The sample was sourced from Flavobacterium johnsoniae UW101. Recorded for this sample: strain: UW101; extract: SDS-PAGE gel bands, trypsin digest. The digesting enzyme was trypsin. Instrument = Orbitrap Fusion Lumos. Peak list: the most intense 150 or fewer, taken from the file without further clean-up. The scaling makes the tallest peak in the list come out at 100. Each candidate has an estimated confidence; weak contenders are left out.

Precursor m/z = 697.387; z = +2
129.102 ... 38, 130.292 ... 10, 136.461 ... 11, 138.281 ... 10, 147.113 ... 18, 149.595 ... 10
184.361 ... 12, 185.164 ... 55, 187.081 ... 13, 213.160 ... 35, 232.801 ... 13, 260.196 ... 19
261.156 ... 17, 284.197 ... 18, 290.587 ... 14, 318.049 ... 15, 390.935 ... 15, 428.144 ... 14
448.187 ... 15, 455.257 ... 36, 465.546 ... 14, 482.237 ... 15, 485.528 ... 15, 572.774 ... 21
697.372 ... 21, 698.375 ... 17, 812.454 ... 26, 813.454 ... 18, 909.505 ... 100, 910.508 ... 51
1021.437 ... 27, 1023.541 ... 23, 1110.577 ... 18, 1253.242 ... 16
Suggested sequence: LVASNPPQTPEIK
Estimated confidence: near certain, 99%
Modified residues: none
Formula: C62H104N16O20
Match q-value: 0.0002
Species: Flavobacterium johnsoniae
Measured neutral mass: 1392.759 Da
Residues the ladder does not order: L1-V2, P7-E11
Ion assignments: 147.113 -> y1, 260.196 -> y2, 812.454 -> y7, 909.505 -> y8, 455.257 -> y8^2, 1023.541 -> y9, 1110.577 -> y10, 213.160 -> b2, 284.197 -> b3, 129.102 -> y1-H2O, 185.164 -> a2, 813.454 -> y7 iso1, 910.508 -> y8 iso1